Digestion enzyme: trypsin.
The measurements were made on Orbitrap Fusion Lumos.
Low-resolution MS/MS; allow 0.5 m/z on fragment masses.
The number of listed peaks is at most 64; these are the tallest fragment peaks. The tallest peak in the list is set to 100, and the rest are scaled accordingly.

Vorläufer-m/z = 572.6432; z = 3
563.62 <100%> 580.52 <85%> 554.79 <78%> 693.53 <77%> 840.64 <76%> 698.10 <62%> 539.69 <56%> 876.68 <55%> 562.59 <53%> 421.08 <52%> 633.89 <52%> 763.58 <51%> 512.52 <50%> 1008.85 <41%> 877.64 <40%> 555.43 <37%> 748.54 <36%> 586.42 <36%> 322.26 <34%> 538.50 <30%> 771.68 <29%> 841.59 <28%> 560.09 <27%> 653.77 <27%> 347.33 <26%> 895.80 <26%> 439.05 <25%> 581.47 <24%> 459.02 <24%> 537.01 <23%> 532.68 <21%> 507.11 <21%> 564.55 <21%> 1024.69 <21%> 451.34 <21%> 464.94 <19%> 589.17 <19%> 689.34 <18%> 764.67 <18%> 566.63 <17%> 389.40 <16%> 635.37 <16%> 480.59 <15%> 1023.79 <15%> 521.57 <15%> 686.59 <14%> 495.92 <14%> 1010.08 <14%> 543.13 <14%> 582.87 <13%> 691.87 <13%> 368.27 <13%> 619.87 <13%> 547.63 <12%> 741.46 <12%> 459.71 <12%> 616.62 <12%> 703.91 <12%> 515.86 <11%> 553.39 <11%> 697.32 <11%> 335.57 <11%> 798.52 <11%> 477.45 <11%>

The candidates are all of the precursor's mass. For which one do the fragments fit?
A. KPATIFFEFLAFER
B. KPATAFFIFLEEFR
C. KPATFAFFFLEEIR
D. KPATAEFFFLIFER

B, KPATAFFIFLEEFR. Totals of matched b and y ions: 3 for A, 16 for B, 5 for C and 4 for D.

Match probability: 0.99
Explained peaks: 322.26 (y2), 347.33 (y5^2+), 421.08 (y6^2+), 439.05 (b8^2+), 451.34 (y3), 477.45 (y7^2+), 512.52 (b9^2+), 560.09 (b10-18^2+), 580.52 (y4), 581.47 (y4 13C), 693.53 (y5), 698.10 (b12^2+), 763.58 (b7), 764.67 (b7 13C), 771.68 (b13^2+), 840.64 (y6), 841.59 (y6 13C), 876.68 (b8), 1023.79 (b9)